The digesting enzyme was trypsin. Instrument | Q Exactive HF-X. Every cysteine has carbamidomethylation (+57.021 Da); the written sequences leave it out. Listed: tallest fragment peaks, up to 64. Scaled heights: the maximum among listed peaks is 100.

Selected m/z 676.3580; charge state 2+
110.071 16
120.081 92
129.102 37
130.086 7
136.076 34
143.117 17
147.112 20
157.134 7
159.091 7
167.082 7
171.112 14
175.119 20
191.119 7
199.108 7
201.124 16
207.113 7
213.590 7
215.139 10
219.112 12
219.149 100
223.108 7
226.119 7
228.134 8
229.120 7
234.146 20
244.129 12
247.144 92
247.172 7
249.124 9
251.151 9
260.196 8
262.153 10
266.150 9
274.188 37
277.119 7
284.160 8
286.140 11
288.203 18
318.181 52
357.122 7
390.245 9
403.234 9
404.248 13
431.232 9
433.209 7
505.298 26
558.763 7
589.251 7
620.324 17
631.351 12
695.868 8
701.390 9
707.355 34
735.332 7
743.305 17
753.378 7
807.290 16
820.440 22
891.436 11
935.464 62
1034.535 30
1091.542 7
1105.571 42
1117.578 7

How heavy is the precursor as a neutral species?
1350.701 Da; that is (m/z − 1.00728) times 2.

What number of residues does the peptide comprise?
It has 13 residues.

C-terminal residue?
Lysine, K.

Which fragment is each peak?
- 147.112: y1 +K
- 234.146: y2 +S
- 404.248: y4 +GI
- 505.298: y5 +T
- 620.324: y6 +D
- 707.355: y7 +S
- 820.440: y8 +L
- 935.464: y9 +D
- 1034.535: y10 +V
- 1105.571: y11 +A
- 247.144: b2 +VF
- 318.181: b3 +A
- 129.102: y1-H2O
- 130.086: y1-NH3
- 219.149: a2
- 143.117: int AV-CO
- 171.112: int AV
- 191.119: int FA-CO
- 201.124: int LS
- 219.112: int FA
- 229.120: int DL
- 286.140: int AVD
- 433.209: int FAVD
- 120.081: imm. F

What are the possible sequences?
VFAVDLSDTGISK [very strong, 99%]

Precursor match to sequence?
A theoretical m/z of 676.3588 puts the error at -1.2 ppm.

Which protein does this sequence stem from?
Adenylate kinase (DPMN_015309, A0A9D4NCE4, Dreissena polymorpha), residues 332 to 344.

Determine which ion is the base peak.
The signal at m/z 219.149 is annotated a2: the first 2 residues (VF), charge 1+, minus CO.

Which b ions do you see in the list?
b2 and b3.